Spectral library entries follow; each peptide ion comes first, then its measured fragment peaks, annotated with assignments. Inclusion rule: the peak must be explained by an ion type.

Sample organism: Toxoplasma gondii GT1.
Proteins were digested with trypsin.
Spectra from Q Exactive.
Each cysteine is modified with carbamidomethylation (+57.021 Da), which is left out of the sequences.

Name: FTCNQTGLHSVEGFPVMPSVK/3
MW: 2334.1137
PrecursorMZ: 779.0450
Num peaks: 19
197.1284 16 internal PV
221.1284 47 a2
246.1819 15 y2
249.1224 26 b2
275.0816 11 internal CN
379.2189 23 y7(2+)
391.1443 20 b3-18
430.2667 85 y4
561.3095 28 y5
757.4287 100 y7
842.9374 11 y16(2+)
961.5233 23 y9
963.9874 21 y18(2+)
1035.4935 11 y19-17(2+)
1044.0057 22 y19(2+)
1090.5582 28 y10
1189.6340 11 y11
1276.6606 26 y12
1413.7183 16 y13
Reliability: 99%

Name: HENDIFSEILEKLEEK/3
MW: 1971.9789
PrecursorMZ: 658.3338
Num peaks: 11
147.1127 40 y1
258.1438 32 y2-18
496.1714 71 b4
518.2806 38 y4
609.2640 80 b5
646.3729 38 y5
775.4135 55 y6
888.5052 100 y7
972.3875 81 b8
1001.5762 33 y8
1085.4775 34 b9
Reliability: 99%

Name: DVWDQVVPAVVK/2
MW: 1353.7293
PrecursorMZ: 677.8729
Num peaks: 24
101.0711 10 immonium Q
129.1022 21 y1-18
130.0863 7 y1-17
147.1127 16 y1
159.0912 100 immonium W
169.0971 11 internal PA
187.1069 40 a2
215.1023 14 b2
244.0920 7 internal DQ
246.1806 13 y2
268.1649 19 internal VPA
302.1135 15 internal WD
343.1618 10 internal DQV
367.2326 21 internal VVPA
401.1813 7 b3
430.1724 14 internal WDQ
442.2299 6 internal DQVV
513.3390 81 y5
562.3112 11 y10-17(2+)
612.4067 39 y6
711.4760 28 y7
822.5075 13 y8-17
839.5394 15 y8
954.5609 30 y9
Reliability: 99%